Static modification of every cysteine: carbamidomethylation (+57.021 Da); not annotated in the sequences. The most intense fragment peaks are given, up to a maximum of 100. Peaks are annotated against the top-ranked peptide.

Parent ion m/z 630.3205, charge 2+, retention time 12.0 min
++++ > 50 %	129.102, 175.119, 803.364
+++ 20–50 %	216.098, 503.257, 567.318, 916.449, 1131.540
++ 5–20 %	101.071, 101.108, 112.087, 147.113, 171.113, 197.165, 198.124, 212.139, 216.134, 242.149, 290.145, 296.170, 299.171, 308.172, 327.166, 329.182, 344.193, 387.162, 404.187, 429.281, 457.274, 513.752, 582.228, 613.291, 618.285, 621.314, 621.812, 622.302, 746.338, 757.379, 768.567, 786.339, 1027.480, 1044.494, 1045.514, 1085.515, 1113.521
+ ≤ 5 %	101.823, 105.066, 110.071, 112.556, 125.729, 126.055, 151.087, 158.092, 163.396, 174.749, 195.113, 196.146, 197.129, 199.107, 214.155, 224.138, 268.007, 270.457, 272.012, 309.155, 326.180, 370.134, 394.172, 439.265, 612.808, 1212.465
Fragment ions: 175.119 -> y1, 290.145 -> y2, 404.187 -> y3, 503.257 -> y4, 618.285 -> y5, 746.338 -> y6, 803.364 -> y7, 916.449 -> y8, 1044.494 -> y9, 1131.540 -> y10, 216.134 -> b2, 344.193 -> b3, 457.274 -> b4, 757.379 -> b7, 1085.515 -> b10, 158.092 -> y1-NH3, 387.162 -> y3-NH3, 786.339 -> y7-NH3, 1027.480 -> y9-NH3, 513.752 -> y9-H2O 2+, 1113.521 -> y10-H2O, 198.124 -> b2-H2O, 199.107 -> b2-NH3, 326.180 -> b3-H2O, 327.166 -> b3-NH3, 439.265 -> b4-H2O, 101.108 -> a1, 429.281 -> a4, 621.314 -> parent-H2O 2+, 621.812 -> parent-NH3 2+, 171.113 -> internal LG, 214.155 -> internal QL-CO, 216.098 -> internal SQ, 242.149 -> internal QL, 299.171 -> internal QLG, 329.182 -> internal SQL, 101.071 -> immonium Q, 112.087 -> immonium R-NH3
Rank 1: KSQLGQDVNDR (prob. 99%)
Mods: none; Precursor mass error: -0.1 ppm; Bonds covered: 10 of 10; Precursor neutral mass: 1258.626 Da; Residues whose order the peaks leave open: none

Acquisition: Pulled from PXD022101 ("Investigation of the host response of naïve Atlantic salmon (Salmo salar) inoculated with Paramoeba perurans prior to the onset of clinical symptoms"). Sample origin: Salmo salar. Experimental condition: material: blood serum. The protein sample was treated with trypsin for digestion. MS instrument: Q Exactive | fragmentation: HCD.